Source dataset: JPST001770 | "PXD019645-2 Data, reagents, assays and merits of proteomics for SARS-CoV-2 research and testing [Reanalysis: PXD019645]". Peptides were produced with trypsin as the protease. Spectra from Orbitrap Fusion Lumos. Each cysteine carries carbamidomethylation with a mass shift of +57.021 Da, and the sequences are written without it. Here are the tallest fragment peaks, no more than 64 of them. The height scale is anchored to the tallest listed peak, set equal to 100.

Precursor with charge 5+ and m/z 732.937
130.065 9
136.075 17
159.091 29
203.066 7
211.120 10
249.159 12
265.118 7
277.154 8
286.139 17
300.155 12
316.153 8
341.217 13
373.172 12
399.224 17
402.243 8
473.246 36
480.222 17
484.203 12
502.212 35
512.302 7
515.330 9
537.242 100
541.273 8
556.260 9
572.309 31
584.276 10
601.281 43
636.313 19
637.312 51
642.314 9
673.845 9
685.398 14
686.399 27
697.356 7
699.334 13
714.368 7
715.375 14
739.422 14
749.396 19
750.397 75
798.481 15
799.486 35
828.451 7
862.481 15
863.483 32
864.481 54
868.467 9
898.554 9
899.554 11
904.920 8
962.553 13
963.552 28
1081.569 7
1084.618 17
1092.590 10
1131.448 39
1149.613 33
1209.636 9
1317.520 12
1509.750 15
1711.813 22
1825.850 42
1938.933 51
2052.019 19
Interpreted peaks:
402.243 → y3 +LNR
515.330 → y4 +L
739.422 → y6 +SH
868.467 → y7 +E
1081.569 → y9 +NV
1209.636 → y10 +Q
673.845 → y11²⁺ +H
1509.750 → y12 +Y
1711.813 → y14 +SD
1825.850 → y15 +N
1938.933 → y16 +L
2052.019 → y17 +L
541.273 → b5
642.314 → b6 +T
699.334 → b7 +G
1131.448 → b11
1317.520 → b12 +W
904.920 → y15-NH3²⁺
211.120 → b2-NH3
341.217 → internal LLN
136.075 → imm(Y)
159.091 → imm(W)
Shortlist: {"ARPSETGSDDDWEYLLNSDYHQNVESHLLNR": 0.99}
Modified residues: none
Monoisotopic mass: 3659.6513 Da
Matched intensity: 29%
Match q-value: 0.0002
Neutral mass: 3659.649 Da
Order not fixed by the main ion series: A1-E5, S8-D11, E13-Y14, S18-D19, N23-V24, S26-H27, L29-R31